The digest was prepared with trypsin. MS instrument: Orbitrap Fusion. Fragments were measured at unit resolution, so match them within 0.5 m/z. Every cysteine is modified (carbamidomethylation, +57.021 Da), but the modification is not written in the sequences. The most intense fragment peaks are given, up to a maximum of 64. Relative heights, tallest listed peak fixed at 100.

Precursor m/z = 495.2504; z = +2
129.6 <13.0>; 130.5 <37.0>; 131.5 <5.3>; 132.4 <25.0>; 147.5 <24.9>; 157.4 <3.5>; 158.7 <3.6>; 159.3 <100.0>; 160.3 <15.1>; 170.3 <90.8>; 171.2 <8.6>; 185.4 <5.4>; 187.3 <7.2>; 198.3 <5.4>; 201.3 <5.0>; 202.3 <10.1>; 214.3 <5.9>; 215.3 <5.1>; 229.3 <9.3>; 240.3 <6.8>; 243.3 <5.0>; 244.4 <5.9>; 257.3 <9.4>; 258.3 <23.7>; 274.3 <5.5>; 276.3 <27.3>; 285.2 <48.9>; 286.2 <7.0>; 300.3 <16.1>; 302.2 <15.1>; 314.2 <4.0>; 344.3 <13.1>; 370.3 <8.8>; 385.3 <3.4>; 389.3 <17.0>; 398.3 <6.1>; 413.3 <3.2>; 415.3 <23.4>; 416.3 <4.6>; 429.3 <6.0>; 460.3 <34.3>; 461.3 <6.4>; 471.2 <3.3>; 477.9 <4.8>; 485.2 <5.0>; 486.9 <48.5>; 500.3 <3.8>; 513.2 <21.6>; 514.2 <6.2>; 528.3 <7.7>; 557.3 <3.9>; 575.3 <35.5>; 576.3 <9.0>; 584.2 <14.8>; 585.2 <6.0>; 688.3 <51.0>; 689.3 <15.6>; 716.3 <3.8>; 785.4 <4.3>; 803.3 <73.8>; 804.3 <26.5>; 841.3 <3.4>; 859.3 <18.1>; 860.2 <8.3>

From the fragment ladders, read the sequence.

In neutral form, the 2+ precursor at m/z 495.2504 has a mass of 988.486 Da.

For the y series, read from the C-terminus and start from water plus a proton (19.018):
y2 276.3: +257.3 = a gap that could be A + W, or C(+57.02) + P, or E + K/Q, or R + T
y3 389.3: +113.0 = L/I
y4 460.3: +71.0 = A
y5 575.3: +115.0 = D
y6 688.3: +113.0 = L/I
y7 803.3: +115.0 = D
Intact peptide (MH+) less the final y ion: 186.2 = W

b fragments, read from the N-terminus, starting with one proton (1.007):
b2 302.2: +301.2 = a gap that could be D + W
b3 415.3: +113.1 = L/I

That gives WDLDAL[257.3 Da]; these steps do not settle the rest. Read L as L or I.

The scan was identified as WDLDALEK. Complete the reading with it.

257.3 = EK (calculated 257.138)
The peptide's calculated mass is 988.487 Da.

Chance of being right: 0.99
Peak labels: y7 803.3, y6 688.3, y5 575.3, y4 460.3, y2 276.3, y7 M+1 804.3, y2-H2O 258.3, b3 415.3, y3 389.3, y6 M+1 689.3, b2 302.2, y5 M+1 576.3, y4 M+1 461.3, a2 274.3, b3 M+1 416.3, y5-H2O 557.3